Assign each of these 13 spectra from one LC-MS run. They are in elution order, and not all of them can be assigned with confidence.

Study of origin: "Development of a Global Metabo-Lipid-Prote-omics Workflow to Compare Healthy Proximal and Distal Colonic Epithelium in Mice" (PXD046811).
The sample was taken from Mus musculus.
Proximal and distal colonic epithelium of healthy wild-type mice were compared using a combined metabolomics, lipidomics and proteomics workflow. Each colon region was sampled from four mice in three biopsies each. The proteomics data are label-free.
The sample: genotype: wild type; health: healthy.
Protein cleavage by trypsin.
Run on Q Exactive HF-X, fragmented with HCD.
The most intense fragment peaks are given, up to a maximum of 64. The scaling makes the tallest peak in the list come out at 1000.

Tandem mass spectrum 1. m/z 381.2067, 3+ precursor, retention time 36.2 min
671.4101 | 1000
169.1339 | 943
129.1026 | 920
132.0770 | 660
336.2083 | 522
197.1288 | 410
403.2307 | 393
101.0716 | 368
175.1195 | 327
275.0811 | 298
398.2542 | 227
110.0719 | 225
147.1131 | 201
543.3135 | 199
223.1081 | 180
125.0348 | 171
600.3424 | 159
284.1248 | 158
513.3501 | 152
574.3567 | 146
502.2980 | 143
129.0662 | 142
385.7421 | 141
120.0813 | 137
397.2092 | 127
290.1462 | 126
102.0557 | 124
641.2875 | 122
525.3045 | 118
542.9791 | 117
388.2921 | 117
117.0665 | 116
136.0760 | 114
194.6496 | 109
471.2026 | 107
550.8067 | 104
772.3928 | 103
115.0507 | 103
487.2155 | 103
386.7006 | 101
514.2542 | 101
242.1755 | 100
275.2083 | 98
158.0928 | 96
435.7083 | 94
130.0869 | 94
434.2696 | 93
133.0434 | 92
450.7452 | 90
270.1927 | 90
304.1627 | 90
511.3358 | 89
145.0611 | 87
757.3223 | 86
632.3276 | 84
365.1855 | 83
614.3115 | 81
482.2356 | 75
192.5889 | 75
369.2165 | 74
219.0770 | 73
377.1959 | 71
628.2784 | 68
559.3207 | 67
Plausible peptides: {"NC[+57.0215]PVPADLKK": "secure, 99%"}
Matched peaks: 129.1026 y1-H2O, 130.0869 y1-NH3, 133.0434 immonium C(cam), 147.1131 y1, 194.6496 y3²⁺, 275.0811 b2, 275.2083 y2, 284.1248 internal PAD, 336.2083 y6²⁺, 385.7421 y7²⁺, 388.2921 y3, 397.2092 internal PADL, 434.2696 y8²⁺, 471.2026 b4, 525.3045 internal PADLK, 574.3567 y5, 671.4101 y6

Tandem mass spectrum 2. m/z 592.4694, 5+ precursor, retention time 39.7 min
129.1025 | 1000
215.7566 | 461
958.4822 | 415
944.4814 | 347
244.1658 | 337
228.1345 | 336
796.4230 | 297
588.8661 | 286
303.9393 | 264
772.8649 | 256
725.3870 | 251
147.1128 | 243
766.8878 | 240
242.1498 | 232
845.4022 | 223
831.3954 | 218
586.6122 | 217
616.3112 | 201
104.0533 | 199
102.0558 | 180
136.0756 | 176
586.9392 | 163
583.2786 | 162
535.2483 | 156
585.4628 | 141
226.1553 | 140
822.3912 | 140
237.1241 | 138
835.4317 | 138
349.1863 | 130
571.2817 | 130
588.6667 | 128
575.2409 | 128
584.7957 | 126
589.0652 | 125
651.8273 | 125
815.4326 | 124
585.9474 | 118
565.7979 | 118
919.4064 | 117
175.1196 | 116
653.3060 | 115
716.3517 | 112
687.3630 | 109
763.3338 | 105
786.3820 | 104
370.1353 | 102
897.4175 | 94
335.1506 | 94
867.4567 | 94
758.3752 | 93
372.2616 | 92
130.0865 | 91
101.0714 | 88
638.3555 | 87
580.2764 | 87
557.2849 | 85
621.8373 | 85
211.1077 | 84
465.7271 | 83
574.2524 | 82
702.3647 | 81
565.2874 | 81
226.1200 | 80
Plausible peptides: {"QNLEGDHNDAAMETEAPKSEGKEDVDK picked at isotope +1": "uncertain, 55%"}
Matched peaks: 101.0714 a1, 102.0558 immonium E, 104.0533 immonium M, 129.1025 y1-H2O, 130.0865 y1-NH3, 147.1128 y1, 588.6667 parent-H2O⁵⁺, 588.8661 parent-NH3⁵⁺, 589.0652 parent-NH3⁵⁺+i, 616.3112 y11²⁺, 651.8273 y12²⁺, 716.3517 y13²⁺, 822.3912 y15-H2O²⁺, 831.3954 y15²⁺

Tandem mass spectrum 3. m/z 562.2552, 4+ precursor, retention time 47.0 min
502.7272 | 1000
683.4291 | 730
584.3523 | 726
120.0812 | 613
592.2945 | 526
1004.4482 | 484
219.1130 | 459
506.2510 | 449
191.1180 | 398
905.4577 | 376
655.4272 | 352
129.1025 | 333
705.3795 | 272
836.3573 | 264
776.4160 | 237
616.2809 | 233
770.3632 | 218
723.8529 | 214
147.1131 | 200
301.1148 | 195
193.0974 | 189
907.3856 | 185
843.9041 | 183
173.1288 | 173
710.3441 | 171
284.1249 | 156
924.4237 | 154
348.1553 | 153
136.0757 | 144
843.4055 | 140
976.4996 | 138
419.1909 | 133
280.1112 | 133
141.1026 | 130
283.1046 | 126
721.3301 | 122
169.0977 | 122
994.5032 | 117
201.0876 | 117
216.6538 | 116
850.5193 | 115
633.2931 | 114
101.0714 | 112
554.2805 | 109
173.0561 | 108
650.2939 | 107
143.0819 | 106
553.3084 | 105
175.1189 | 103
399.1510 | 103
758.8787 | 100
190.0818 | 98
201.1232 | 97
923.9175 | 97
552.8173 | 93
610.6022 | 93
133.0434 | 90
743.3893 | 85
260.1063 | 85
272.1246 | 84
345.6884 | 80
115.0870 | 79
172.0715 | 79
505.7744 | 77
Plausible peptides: {"N[+0.9840]GQVC[+57.0215]FSTQDHKPC[+57.0215]NPVEK": "probable, 85%"}
Matched peaks: 101.0714 immonium Q, 120.0812 immonium F, 129.1025 y1-H2O, 133.0434 immonium C(cam), 147.1131 y1, 173.0561 b2, 283.1046 b3-H2O, 301.1148 b3, 616.2809 y15³⁺, 770.3632 y13²⁺, 843.4055 y7, 843.9041 y14²⁺, 923.9175 y15²⁺, 924.4237 y15²⁺+i

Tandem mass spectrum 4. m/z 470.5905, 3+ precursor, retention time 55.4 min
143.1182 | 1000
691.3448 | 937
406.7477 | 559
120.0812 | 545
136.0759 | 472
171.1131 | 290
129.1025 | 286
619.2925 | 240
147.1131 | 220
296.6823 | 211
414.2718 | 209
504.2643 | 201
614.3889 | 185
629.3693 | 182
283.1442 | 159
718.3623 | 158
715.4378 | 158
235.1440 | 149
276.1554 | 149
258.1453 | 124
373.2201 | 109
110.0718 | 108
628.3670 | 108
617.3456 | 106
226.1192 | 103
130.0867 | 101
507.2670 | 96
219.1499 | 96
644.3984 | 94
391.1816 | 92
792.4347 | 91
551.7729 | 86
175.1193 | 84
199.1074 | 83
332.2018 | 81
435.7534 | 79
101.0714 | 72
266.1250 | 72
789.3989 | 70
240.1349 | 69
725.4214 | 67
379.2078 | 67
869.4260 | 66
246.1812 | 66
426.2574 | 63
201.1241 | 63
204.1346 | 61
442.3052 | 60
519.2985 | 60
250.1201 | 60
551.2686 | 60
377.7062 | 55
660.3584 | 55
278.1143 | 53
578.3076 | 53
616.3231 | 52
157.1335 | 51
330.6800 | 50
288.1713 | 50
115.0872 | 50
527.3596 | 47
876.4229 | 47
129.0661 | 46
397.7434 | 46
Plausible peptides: {"LQHQLAVDLDEK picked at isotope +1": "secure, 99%"}
Matched peaks: 101.0714 immonium Q, 110.0718 immonium H, 129.1025 y1-H2O, 130.0867 y1-NH3, 147.1131 y1, 258.1453 y2-H2O, 276.1554 y2, 379.2078 b3, 391.1816 y3, 504.2643 y4, 507.2670 b4, 619.2925 y5, 718.3623 y6, 789.3989 y7

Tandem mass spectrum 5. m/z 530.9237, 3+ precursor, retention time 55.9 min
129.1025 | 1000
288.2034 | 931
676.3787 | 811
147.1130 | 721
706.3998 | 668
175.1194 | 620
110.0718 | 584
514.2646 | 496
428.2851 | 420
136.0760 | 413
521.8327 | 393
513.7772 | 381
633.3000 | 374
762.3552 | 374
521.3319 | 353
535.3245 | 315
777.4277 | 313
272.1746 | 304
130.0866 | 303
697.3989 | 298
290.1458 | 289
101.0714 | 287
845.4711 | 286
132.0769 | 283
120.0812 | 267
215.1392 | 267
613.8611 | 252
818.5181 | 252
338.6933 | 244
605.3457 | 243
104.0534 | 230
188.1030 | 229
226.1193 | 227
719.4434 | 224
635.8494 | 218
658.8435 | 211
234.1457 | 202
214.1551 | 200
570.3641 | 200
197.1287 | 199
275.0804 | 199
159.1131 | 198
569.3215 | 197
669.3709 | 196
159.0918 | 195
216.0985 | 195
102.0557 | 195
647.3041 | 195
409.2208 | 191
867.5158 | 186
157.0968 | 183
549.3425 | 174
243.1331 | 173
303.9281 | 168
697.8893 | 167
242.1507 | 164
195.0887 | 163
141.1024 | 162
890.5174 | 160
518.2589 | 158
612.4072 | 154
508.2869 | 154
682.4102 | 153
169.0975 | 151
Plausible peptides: {"NC[+57.0215]MASHLTPAVYAR": "secure, 99%"}
Matched peaks: 104.0534 immonium M, 110.0718 immonium H, 136.0760 immonium Y, 175.1194 y1, 275.0804 b2, 338.6933 y6²⁺, 409.2208 y3, 508.2869 y4, 658.8435 y12²⁺, 676.3787 y6, 777.4277 y7, 890.5174 y8

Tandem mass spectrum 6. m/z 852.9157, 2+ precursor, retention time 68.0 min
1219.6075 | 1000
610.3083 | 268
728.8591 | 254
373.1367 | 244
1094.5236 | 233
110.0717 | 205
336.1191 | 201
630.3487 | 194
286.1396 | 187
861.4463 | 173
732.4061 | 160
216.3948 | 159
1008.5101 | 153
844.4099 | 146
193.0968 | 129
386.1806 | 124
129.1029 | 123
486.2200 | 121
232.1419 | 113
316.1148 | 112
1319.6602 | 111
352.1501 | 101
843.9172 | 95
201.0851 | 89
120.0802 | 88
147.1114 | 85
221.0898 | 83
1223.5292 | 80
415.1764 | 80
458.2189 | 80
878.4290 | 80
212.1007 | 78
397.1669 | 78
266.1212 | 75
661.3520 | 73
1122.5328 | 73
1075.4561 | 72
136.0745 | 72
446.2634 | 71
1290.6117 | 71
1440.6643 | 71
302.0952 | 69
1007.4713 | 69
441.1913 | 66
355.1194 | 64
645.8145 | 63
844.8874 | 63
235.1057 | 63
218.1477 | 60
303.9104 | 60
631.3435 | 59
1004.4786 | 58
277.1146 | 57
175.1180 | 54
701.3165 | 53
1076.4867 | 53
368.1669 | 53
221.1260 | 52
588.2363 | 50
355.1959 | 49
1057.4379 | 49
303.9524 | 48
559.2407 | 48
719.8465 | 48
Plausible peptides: {"LGDEAPNFEANTTIGR": "secure, 99%"}
Matched peaks: 120.0802 immonium F, 175.1180 y1, 201.0851 internal EA, 212.1007 internal PN, 232.1419 y2, 286.1396 b3, 316.1148 internal DEA, 373.1367 internal GDEA, 397.1669 b4-H2O, 415.1764 b4, 446.2634 y4, 486.2200 b5, 610.3083 y11²⁺, 645.8145 y12²⁺, 661.3520 y6, 732.4061 y7, 843.9172 parent-H2O²⁺, 844.4099 parent-NH3²⁺, 861.4463 y8, 1008.5101 y9, 1122.5328 y10, 1219.6075 y11

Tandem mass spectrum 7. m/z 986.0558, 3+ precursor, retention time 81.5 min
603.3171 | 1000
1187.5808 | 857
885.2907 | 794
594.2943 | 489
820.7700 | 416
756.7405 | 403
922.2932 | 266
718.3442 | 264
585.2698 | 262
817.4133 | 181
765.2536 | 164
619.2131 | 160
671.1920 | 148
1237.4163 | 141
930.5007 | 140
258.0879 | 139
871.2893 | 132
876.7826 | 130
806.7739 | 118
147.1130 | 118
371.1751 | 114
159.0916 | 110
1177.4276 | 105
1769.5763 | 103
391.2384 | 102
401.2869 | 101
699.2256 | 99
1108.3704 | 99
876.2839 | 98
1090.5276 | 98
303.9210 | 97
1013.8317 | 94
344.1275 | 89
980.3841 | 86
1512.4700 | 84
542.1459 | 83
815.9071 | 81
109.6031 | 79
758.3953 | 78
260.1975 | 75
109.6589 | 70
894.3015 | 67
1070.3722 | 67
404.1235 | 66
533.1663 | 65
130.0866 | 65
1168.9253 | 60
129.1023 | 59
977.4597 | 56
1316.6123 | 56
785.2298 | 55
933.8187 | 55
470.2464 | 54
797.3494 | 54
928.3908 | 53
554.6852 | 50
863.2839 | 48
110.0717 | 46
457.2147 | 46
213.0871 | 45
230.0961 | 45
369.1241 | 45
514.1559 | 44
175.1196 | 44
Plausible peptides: {"C[+39.9949]TC[+57.0215]HEGGHWEC[+57.0215]DQEPC[+57.0215]LVDPDMIK": "favoured, 70%"}
Matched peaks: 110.0717 immonium H, 129.1023 y1-H2O, 130.0866 y1-NH3, 147.1130 y1, 159.0916 immonium W, 213.0871 internal DP, 260.1975 y2, 344.1275 internal PDM, 371.1751 internal PC[+57.0215]L, 391.2384 y3, 404.1235 internal C[+57.0215]DQ, 457.2147 internal PDMI, 470.2464 internal PC[+57.0215]LV, 514.1559 a4, 533.1663 internal EC[+57.0215]DQ, 542.1459 b4, 554.6852 b9²⁺, 585.2698 internal PC[+57.0215]LVD, 594.2943 y10²⁺, 603.3171 y5, 619.2131 b10²⁺, 671.1920 b5, 699.2256 b11²⁺, 718.3442 y6, 756.7405 b12²⁺, 785.2298 b7, 817.4133 y7, 820.7700 b13²⁺, 876.2839 b14-H2O²⁺, 876.7826 b14-NH3²⁺, 885.2907 b14²⁺, 894.3015 a8, 922.2932 b8, 930.5007 y8, 933.8187 b15²⁺, 980.3841 parent-NH3³⁺, 1013.8317 b16²⁺, 1070.3722 b17²⁺, 1090.5276 y9, 1108.3704 b9, 1177.4276 b19²⁺, 1187.5808 y10, 1237.4163 b10, 1316.6123 y11, 1512.4700 b12, 1769.5763 b14

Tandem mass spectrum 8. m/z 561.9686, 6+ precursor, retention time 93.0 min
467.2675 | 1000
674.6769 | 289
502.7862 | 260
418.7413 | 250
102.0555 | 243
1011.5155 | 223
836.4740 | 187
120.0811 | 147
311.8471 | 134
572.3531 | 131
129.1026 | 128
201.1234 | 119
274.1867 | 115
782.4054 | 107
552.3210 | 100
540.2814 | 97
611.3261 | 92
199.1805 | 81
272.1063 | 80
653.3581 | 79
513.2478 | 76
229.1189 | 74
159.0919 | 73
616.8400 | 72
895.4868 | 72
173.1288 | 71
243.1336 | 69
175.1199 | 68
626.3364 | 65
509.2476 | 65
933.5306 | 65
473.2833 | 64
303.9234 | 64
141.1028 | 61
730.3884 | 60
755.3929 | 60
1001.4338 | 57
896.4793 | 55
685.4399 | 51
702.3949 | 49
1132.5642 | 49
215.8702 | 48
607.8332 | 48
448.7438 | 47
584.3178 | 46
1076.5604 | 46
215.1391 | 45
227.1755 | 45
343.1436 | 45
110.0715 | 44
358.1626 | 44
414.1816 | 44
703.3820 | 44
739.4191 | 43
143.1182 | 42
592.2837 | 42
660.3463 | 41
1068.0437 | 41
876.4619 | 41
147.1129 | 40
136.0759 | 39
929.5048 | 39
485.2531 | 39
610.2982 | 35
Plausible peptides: {"C[+39.9949]KAAVLWELHKPFTIEDIEVAPPKAHEVR": "favoured, 75%"}
Matched peaks: 102.0555 immonium E, 110.0715 immonium H, 120.0811 immonium F, 159.0919 immonium W, 175.1199 y1, 201.1234 internal DI-CO, 215.1391 internal TI, 229.1189 internal DI, 243.1336 internal EL, 272.1063 b2, 274.1867 y2, 311.8471 y8³⁺, 343.1436 b3, 358.1626 internal IED, 414.1816 b4, 418.7413 y7²⁺, 467.2675 y8²⁺, 485.2531 a5, 502.7862 y9²⁺, 513.2478 b5, 540.2814 y4, 552.3210 y10²⁺, 607.8332 y11-H2O²⁺, 611.3261 y5, 616.8400 y11²⁺, 626.3364 b6, 660.3463 b11²⁺, 674.6769 b17³⁺, 739.4191 y6, 755.3929 b19³⁺, 782.4054 b13²⁺, 836.4740 y7, 933.5306 y8, 1011.5155 b17²⁺, 1068.0437 b18²⁺, 1132.5642 b19²⁺

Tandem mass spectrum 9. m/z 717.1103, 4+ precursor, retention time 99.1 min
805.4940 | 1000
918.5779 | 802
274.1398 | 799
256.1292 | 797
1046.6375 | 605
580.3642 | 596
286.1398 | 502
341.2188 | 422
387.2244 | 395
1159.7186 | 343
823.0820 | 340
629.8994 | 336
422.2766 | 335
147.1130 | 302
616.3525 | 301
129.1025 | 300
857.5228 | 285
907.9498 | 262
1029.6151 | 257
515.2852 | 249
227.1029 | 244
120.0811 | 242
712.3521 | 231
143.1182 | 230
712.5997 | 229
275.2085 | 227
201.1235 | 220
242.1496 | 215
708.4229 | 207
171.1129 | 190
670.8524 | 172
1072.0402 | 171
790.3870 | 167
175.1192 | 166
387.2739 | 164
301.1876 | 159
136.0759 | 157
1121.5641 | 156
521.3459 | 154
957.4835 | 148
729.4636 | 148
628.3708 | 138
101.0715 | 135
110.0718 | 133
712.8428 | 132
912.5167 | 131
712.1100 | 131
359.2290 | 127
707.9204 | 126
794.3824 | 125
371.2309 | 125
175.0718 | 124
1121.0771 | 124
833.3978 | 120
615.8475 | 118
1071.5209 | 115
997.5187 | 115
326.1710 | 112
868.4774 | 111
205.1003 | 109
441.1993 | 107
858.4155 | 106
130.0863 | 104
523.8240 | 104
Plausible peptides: {"TRELENLQHTVEELQAQVHSMDGAK picked at isotope +2": "outside chance, 30%"}
Matched peaks: 101.0715 immonium Q, 110.0718 immonium H, 129.1025 y1-H2O, 130.0863 y1-NH3, 147.1130 y1, 201.1235 y2-NH3, 712.1100 parent-H2O⁴⁺, 712.3521 parent-NH3⁴⁺, 712.5997 parent-NH3⁴⁺+i, 790.3870 b13²⁺, 1121.5641 b9

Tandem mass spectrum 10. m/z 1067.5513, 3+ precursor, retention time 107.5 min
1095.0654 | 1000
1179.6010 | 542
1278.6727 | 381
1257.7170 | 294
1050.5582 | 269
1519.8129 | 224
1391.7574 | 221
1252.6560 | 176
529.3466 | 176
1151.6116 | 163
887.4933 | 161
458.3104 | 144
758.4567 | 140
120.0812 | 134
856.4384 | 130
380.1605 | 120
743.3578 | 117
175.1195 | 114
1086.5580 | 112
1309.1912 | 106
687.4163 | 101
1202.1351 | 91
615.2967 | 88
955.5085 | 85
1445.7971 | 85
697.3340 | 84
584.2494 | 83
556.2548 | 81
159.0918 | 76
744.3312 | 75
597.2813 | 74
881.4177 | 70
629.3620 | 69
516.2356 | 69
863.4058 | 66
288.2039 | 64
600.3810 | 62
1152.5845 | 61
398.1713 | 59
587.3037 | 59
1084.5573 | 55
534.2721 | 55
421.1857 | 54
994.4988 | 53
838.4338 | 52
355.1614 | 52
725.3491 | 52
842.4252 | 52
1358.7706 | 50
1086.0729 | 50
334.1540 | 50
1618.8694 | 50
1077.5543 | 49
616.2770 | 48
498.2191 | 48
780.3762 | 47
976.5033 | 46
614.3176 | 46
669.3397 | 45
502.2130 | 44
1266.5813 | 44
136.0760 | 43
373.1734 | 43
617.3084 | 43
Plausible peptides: {"YSFWLTTIPEQNFQSTP[+15.9949]SADTLKAGLIR": "outside chance, 35%"}
Matched peaks: 120.0812 immonium F, 136.0760 immonium Y, 159.0918 immonium W, 175.1195 y1, 288.2039 y2, 334.1540 internal FW, 355.1614 internal PEQ, 373.1734 internal TP[+15.9949]SA, 380.1605 b3-H2O, 398.1713 b3, 421.1857 internal SFW, 458.3104 y4, 529.3466 y5, 534.2721 internal SFWL, 556.2548 a4, 584.2494 b4, 616.2770 internal PEQNF, 629.3620 y12²⁺, 669.3397 a5, 697.3340 b5, 744.3312 internal PEQNFQ, 780.3762 b6-H2O, 881.4177 b7-H2O, 994.4988 b8-H2O, 1086.5580 y20-NH3²⁺, 1095.0654 y20²⁺, 1151.6116 y21²⁺, 1202.1351 y22²⁺, 1252.6560 y23²⁺, 1257.7170 y12, 1309.1912 y24²⁺, 1358.7706 y13, 1445.7971 y14

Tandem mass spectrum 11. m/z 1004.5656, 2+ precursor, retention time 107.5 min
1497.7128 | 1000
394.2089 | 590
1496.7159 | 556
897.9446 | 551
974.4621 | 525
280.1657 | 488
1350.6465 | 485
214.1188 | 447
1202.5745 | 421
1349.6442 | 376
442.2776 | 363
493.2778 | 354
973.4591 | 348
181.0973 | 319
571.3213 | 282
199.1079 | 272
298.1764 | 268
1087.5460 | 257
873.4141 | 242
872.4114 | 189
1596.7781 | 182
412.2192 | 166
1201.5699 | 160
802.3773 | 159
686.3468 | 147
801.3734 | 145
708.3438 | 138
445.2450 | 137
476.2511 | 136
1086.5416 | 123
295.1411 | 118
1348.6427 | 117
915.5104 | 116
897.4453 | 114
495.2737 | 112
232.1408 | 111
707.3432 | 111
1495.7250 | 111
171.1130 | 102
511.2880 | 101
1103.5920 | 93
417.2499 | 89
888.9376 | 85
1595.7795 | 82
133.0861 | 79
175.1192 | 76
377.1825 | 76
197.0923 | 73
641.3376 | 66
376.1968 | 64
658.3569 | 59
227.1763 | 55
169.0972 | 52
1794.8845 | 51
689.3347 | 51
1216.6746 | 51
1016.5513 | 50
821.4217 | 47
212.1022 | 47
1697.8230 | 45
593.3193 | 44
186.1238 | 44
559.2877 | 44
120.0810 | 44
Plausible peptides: {"LIIGQN[-17.0265]GILSTPAVSC[+57.0215]IIR": "outside chance, 20%", "LIIGQ[-17.0265]NGILSTPAVSC[+57.0215]IIR": "outside chance, 15%"}
Positional isomers that this scan does not fully resolve.
Matched peaks for the leading candidate: 175.1192 y1, 227.1763 b2, 915.5104 y8, 1016.5513 y9, 1103.5920 y10, 1216.6746 y11

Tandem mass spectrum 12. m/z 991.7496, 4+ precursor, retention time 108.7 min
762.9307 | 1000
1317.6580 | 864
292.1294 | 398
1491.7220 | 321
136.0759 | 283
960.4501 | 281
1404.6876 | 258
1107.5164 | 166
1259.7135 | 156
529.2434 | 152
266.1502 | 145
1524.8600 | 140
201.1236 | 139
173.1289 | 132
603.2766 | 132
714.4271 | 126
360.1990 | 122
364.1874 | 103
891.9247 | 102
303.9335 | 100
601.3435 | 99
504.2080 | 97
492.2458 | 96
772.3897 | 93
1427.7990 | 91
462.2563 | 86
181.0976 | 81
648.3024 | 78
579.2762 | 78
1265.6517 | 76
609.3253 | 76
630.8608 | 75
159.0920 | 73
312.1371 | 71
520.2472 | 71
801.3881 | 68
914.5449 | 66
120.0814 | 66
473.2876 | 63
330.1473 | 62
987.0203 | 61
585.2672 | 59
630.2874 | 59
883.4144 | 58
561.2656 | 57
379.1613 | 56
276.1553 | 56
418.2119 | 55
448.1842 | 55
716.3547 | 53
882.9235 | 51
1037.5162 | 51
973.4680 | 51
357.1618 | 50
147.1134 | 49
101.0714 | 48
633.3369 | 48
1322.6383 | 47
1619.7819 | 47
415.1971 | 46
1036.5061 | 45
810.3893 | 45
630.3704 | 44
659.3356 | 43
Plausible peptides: {"STWEVIQESEDFKQTTPMTAQPPAPTFSLLQIGQR picked at isotope +2": "probable, 85%"}
Matched peaks: 101.0714 immonium Q, 120.0814 immonium F, 159.0920 immonium W, 266.1502 internal PPA, 312.1371 internal TPM-H2O, 330.1473 internal TPM, 357.1618 b3-H2O, 360.1990 y3, 415.1971 internal WEV, 473.2876 y4, 504.2080 b4, 529.2434 internal PMTAQ, 585.2672 b5-H2O, 601.3435 y5, 603.2766 b5, 630.3704 y11²⁺, 714.4271 y6, 716.3547 b6, 762.9307 y14²⁺, 914.5449 y8, 973.4680 b8, 1259.7135 y11, 1427.7990 y13, 1524.8600 y14

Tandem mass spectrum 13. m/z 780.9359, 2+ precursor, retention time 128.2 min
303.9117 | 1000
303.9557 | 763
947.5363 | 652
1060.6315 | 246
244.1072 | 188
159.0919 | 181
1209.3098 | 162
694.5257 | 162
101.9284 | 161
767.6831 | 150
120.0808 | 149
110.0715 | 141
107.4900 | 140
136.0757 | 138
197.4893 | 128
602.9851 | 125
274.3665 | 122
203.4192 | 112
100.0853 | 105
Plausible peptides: {"DVDVALKSIGEASKK picked at isotope +1": "uncertain, 60%"}
Matched peaks: 947.5363 y9, 1060.6315 y10